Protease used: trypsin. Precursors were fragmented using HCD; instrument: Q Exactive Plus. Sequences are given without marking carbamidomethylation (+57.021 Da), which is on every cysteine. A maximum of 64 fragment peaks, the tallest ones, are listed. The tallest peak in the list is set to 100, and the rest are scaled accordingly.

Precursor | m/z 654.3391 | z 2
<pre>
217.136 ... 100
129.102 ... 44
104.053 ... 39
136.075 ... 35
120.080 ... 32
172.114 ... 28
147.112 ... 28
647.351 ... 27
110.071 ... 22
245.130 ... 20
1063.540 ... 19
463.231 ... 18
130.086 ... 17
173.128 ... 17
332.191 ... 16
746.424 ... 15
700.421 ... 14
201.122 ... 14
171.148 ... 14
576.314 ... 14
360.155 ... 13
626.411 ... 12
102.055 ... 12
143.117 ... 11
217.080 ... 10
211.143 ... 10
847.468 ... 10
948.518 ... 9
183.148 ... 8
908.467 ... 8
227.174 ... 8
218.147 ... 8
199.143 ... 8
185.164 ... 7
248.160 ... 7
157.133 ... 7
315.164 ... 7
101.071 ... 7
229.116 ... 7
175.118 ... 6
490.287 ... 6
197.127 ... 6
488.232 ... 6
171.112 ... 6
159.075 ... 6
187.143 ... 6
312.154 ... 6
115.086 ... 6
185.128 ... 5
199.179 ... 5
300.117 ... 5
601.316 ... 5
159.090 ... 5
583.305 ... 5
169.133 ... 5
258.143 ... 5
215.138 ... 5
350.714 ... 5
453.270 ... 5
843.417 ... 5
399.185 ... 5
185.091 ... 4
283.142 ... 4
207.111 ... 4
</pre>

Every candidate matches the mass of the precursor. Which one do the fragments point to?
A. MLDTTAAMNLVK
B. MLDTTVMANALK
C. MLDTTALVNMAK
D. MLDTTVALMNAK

Best fit: D
Matches among the b and y ions: 7 for A, 8 for B, 9 for C and 12 for D.

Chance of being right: 99%
Explained peaks: imm. M at 104.053, y(1)-H2O+ at 129.102, y(1)-NH3+ at 130.086, int. VA-CO at 143.117, y(1)+ at 147.112, int. AL-CO at 157.133, int. VA at 171.112, int. AL at 185.128, y(2)-NH3+ at 201.122, int. DT at 217.080, a(2)+ at 217.136, y(2)+ at 218.147, int. LD at 229.116, b(2)+ at 245.130, y(3)-NH3+ at 315.164, y(3)+ at 332.191, b(3)+ at 360.155, y(4)+ at 463.231, y(5)+ at 576.314, y(6)+ at 647.351, y(7)+ at 746.424, y(8)+ at 847.468, y(9)+ at 948.518, y(10)+ at 1063.540